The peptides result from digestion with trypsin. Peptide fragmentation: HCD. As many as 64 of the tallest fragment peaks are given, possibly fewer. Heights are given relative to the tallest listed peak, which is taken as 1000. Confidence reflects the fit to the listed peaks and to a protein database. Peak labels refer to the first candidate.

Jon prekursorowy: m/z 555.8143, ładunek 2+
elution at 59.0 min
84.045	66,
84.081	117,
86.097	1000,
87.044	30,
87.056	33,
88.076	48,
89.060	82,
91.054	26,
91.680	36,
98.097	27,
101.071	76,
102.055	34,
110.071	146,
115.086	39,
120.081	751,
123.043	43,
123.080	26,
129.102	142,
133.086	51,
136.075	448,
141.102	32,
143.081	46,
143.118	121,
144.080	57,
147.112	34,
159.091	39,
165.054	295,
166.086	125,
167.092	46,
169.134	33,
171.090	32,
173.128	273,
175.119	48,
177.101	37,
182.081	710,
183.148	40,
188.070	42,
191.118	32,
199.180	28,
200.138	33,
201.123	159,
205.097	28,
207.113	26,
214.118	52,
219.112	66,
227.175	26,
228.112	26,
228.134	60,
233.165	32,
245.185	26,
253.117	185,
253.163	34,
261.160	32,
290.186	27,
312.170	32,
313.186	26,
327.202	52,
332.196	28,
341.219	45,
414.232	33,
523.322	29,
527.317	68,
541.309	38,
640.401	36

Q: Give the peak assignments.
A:
- y(1), 182.081
- y(2), 253.117
- b(2), 201.123
- b(4), 414.232
- b(5), 527.317
- b(6), 640.401
- a(2), 173.128
- int(AA-CO), 115.086
- int(AA), 143.081
- int(FA-CO), 191.118
- int(LL-CO), 199.180
- int(NL-CO), 200.138
- int(VN), 214.118
- int(FA), 219.112
- int(LL), 227.175
- int(NL), 228.134
- int(LF-CO), 233.165
- int(LF), 261.160
- int(VVN), 313.186
- int(VNL), 327.202
- int(LFA), 332.196
- int(NLL), 341.219
- imm L/I, 86.097
- imm N, 87.056
- imm F, 120.081
- imm Y, 136.075

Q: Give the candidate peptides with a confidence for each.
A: TVVNLLFAAY
ID confidence: confident, 99%

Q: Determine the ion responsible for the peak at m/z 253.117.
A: m/z 253.117 corresponds to y(2), i.e. the last 2 residues (AY), charge 1+.

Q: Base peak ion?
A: mz=86.097; ion=imm L/I; description=the immonium ion of leucine or isoleucine